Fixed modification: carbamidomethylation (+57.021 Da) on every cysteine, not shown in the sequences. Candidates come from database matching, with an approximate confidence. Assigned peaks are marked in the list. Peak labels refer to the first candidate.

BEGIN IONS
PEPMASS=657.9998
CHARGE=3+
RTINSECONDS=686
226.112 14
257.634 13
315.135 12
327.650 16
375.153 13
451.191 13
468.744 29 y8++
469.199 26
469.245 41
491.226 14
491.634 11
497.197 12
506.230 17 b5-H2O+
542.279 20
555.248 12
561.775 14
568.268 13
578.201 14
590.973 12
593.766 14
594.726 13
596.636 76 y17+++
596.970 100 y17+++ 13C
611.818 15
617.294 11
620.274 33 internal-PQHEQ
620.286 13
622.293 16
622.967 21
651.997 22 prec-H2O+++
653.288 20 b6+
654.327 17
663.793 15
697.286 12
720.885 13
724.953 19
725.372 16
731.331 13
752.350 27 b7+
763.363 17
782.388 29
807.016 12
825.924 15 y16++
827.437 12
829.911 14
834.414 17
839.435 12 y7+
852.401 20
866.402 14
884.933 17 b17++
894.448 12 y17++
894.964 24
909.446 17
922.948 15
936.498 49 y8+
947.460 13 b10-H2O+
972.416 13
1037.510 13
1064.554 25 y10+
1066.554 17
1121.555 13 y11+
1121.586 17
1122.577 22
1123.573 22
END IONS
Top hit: SPHTTEVVGGAPQHEQIGK
Reliability: high
Mass error: -1.7 ppm
Bonds covered: 9 of 18
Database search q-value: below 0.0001
Organism: Mus musculus

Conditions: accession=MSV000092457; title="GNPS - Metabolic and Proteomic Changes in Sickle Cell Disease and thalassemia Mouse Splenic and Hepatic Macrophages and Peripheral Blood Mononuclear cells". Sampled organism(s): Mus musculus. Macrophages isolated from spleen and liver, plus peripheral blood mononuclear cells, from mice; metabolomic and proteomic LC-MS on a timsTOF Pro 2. The sample: material: spleen macrophages; health: beta-thalassemia; genotype: Hbbth3/+ (heterozygous beta1/beta2 globin deletion). The peptides result from digestion with trypsin. Instrument for these spectra: timsTOF Pro 2.